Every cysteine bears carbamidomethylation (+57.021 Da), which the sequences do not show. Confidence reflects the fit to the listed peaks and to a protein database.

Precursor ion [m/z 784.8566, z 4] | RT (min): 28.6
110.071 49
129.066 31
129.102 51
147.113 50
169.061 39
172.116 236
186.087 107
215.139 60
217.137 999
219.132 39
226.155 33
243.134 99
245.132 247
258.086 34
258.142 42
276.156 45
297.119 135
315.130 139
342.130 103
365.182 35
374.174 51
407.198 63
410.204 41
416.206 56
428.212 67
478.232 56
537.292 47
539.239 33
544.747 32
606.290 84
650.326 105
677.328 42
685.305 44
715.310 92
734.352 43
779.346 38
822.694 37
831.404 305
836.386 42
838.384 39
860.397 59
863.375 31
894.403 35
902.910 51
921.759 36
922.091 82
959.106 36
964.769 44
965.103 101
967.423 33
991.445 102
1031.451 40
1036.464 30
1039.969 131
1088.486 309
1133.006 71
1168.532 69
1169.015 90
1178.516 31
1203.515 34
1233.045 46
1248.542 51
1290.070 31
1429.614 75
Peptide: MLEGQLEAGEPKEGTHPEDPCPGAGAAMEK
How sure: 99%
Mods: only the fixed ones | Elemental formula: C130H206N36O48S3 | Theoretical neutral mass: 3135.3947 Da | Mass error: +0.8 ppm | Bond coverage: 19 of 29 | Observed mass: 3135.397 Da
Peak identities: 147.11 is y1 | 276.16 is y2 | 407.20 is y3 | 478.23 is y4 | 606.29 is y6 | 677.33 is y7 | 734.35 is y8 | 831.40 is y9 | 416.21 is y9^2 | 991.45 is y10 | 1088.49 is y11 | 544.75 is y11^2 | 1203.52 is y12 | 1429.61 is y14 | 715.31 is y14^2 | 1039.97 is y20^2 | 1133.01 is y22^2 | 1168.53 is y23^2 | 779.35 is y23^3 | 1233.05 is y24^2 | 921.76 is y27^3 | 964.77 is y28^3 | 245.13 is b2 | 374.17 is b3 | 863.38 is b25^3 | 129.10 is y1-H2O | 258.14 is y2-H2O | 1031.45 is y20-NH3^2 | 217.14 is a2 | 129.07 is int AG | 186.09 is int GQ | 215.14 is int LE-CO | 226.16 is int PK | 243.13 is int LE | 297.12 is int EGQ-H2O | 315.13 is int EGQ | 342.13 is int PED | 428.21 is int LEGQ | 650.33 is int PKEGTH | 110.07 is immonium H | 922.09 is y27^3 iso1 | 965.10 is y28^3 iso1

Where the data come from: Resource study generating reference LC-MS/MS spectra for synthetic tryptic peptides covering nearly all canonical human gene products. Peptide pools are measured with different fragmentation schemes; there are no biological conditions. Tandem mass spectra were obtained by HCD. Sample: chemically synthesised peptides.